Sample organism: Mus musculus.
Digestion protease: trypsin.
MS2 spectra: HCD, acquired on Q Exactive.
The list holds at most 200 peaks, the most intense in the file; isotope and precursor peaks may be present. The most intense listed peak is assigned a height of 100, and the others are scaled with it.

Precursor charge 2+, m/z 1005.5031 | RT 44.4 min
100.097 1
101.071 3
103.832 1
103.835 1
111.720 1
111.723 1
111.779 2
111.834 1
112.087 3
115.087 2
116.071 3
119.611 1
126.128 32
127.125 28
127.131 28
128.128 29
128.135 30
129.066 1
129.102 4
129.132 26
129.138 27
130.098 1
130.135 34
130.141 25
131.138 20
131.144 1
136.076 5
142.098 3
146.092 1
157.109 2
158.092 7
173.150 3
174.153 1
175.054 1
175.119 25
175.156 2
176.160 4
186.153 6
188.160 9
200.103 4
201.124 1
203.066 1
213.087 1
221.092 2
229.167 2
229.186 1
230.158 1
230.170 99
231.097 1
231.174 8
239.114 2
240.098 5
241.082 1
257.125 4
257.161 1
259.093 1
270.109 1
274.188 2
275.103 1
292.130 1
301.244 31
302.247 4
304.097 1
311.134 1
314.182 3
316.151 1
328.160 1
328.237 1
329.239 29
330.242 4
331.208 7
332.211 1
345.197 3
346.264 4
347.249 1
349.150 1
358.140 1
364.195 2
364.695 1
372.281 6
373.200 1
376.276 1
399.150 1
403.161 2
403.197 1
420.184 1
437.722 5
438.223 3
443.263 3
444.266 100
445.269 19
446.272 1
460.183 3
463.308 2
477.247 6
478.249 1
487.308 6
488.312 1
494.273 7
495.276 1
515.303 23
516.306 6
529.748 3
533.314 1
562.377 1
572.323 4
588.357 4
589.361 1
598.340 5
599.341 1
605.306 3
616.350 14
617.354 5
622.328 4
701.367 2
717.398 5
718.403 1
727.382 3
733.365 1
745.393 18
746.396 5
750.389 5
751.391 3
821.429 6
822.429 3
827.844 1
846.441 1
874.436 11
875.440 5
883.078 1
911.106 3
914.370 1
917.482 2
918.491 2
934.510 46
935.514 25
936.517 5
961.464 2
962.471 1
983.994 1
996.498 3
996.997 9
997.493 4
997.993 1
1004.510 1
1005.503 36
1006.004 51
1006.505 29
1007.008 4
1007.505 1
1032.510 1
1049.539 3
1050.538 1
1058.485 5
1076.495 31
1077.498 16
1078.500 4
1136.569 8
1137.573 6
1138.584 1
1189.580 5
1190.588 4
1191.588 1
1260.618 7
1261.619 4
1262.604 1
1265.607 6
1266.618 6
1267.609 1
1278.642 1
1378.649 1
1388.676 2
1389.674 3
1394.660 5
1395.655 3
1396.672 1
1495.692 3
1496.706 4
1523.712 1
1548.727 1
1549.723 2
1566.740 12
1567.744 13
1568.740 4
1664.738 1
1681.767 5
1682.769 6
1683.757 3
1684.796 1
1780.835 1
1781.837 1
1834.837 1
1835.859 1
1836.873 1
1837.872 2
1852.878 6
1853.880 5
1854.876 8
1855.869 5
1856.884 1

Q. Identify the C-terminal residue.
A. R (arginine).

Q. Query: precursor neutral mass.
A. The neutral mass is 2008.992 Da, from (m/z − 1.00728) × 2.

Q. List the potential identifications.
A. (tmt)-VDATEESDLAQQYGVR
Probability: 99%

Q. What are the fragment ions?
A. 175.119 [y1 +R] | 274.188 [y2 +V] | 331.208 [y3 +G] | 494.273 [y4 +Y] | 622.328 [y5 +Q] | 750.389 [y6 +Q] | 821.429 [y7 +A] | 934.510 [y8 +L] | 1049.539 [y9 +D] | 1136.569 [y10 +S] | 1265.607 [y11 +E] | 1394.660 [y12 +E] | 1495.692 [y13 +T] | 1566.740 [y14 +A] | 1681.767 [y15 +D] | 329.239 [b1 +(tmt)-V] | 444.266 [b2 +D] | 515.303 [b3 +A] | 616.350 [b4 +T] | 745.393 [b5 +E] | 874.436 [b6 +E] | 961.464 [b7 +S] | 1076.495 [b8 +D] | 1189.580 [b9 +L] | 1260.618 [b10 +A] | 1388.676 [b11 +Q] | 157.109 [y1-H2O] | 158.092 [y1-NH3] | 257.161 [y2-NH3] | 314.182 [y3-NH3] | 477.247 [y4-NH3] | 605.306 [y5-NH3] | 733.365 [y6-NH3] | 917.482 [y8-NH3] | 1032.510 [y9-NH3] | 1548.727 [y14-H2O] | 1549.723 [y14-NH3] | 1664.738 [y15-NH3] | 598.340 [b4-H2O] | 727.382 [b5-H2O] | 1058.485 [b8-H2O] | 301.244 [a1] | 487.308 [a3] | 588.357 [a4] | 717.398 [a5] | 846.441 [a6] | 996.498 [parent-H2O++] | 996.997 [parent-NH3++] | 1005.503 [parent++] | 200.103 [AQ internal] | 203.066 [SD internal] | 213.087 [TE-H2O internal] | 221.092 [YG internal] | 231.097 [TE internal] | 241.082 [EE-H2O internal] | 257.125 [QQ internal] | 259.093 [EE internal] | 292.130 [QY internal] | 316.151 [SDL internal] | 328.160 [AQQ internal] | 349.150 [QYG internal] | 101.071 [Q immonium] | 112.087 [R-NH3 immonium] | 136.076 [Y immonium] | 230.170 [cleaved tag] | 126.128 [tag reporter] | 127.125 [tag reporter] | 127.131 [tag reporter] | 128.128 [tag reporter] | 128.135 [tag reporter] | 129.132 [tag reporter] | 129.138 [tag reporter] | 130.135 [tag reporter] | 130.141 [tag reporter] | 131.138 [tag reporter] | 131.144 [tag reporter] | 231.174 [cleaved tag isotope] | 302.247 [a1 isotope] | 330.242 [b1 isotope] | 332.211 [y3 isotope] | 445.269 [b2 isotope] | 446.272 [b2 2nd isotope] | 478.249 [y4-NH3 isotope] | 488.312 [a3 isotope] | 495.276 [y4 isotope] | 516.306 [b3 isotope] | 589.361 [a4 isotope] | 599.341 [b4-H2O isotope] | 617.354 [b4 isotope] | 718.403 [a5 isotope] | 746.396 [b5 isotope] | 751.391 [y6 isotope] | 822.429 [y7 isotope] | 875.440 [b6 isotope] | 918.491 [y8-NH3 isotope] | 935.514 [y8 isotope] | 936.517 [y8 2nd isotope] | 962.471 [b7 isotope] | 997.493 [parent-NH3++ isotope] | 997.993 [parent-NH3++ 2nd isotope] | 1006.004 [parent++ isotope] | 1006.505 [parent++ 2nd isotope] | 1007.008 [parent++ 3rd isotope] | 1050.538 [y9 isotope] | 1077.498 [b8 isotope] | 1078.500 [b8 2nd isotope] | 1137.573 [y10 isotope] | 1138.584 [y10 2nd isotope] | 1190.588 [b9 isotope] | 1191.588 [b9 2nd isotope] | 1261.619 [b10 isotope] | 1266.618 [y11 isotope] | 1389.674 [b11 isotope] | 1395.655 [y12 isotope] | 1496.706 [y13 isotope] | 1567.744 [y14 isotope] | 1568.740 [y14 2nd isotope] | 1682.769 [y15 isotope]

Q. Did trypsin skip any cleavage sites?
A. Count: 0.